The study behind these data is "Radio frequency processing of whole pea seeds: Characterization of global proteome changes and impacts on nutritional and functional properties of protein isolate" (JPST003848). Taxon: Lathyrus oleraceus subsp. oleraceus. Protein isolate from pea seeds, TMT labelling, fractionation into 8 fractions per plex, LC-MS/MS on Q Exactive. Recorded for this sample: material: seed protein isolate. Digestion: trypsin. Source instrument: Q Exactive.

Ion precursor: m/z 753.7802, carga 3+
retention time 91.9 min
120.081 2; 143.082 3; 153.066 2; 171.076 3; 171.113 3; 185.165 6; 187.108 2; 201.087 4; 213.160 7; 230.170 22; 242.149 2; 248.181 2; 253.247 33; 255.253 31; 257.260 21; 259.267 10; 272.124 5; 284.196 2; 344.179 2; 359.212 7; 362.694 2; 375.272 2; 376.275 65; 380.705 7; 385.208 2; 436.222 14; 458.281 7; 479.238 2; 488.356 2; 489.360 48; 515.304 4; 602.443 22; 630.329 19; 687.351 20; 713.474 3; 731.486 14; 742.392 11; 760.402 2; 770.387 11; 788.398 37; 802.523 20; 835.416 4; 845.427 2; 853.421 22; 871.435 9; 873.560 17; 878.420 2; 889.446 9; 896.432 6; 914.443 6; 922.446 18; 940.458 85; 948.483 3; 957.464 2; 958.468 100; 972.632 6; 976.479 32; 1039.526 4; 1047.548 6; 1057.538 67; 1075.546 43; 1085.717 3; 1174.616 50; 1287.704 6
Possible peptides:
1. [+229.1629]-EVGDGTTSVVIVAAELLK[+229.1629] (confident, 99%)
Modified residues: a TMT 6/10/11-plex tag on the N-terminus and a TMT 6/10/11-plex tag on K18 | Molecular formula: C95[13C]8H177N21[15N]2O32 | Monoisotopic mass: 2258.3139 Da | Mass error: +2.1 ppm | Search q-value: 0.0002 | Protein: T-complex protein 1 subunit alpha (KIW84_071694, A0A9D4VIY4) | Location: 88-105 | Species: Pisum sativum | Observed mass: 2258.319 Da
Matched peaks: 376.275 is y1 +K[+229.1629] | 489.360 is y2 +L | 602.443 is y3 +L | 731.486 is y4 +E | 802.523 is y5 +A | 873.560 is y6 +A | 972.632 is y7 +V | 1085.717 is y8 +I | 359.212 is b1 +[+229.1629]-E | 458.281 is b2 +V | 515.304 is b3 +G | 630.329 is b4 +D | 687.351 is b5 +G | 788.398 is b6 +T | 889.446 is b7 +T | 976.479 is b8 +S | 1075.546 is b9 +V | 1174.616 is b10 +V | 1287.704 is b11 +I | 713.474 is y4-H2O | 770.387 is b6-H2O | 871.435 is b7-H2O | 958.468 is b8-H2O | 1057.538 is b9-H2O | 760.402 is a6 | 948.483 is a8 | 1047.548 is a9 | 143.082 is internal AA | 171.113 is internal VA | 185.165 is internal VI-CO | 187.108 is internal SV | 201.087 is internal AE | 213.160 is internal VI | 242.149 is internal VAA | 272.124 is internal VGD | 284.196 is internal IVA | 385.208 is internal AAEL | 230.170 is intact tag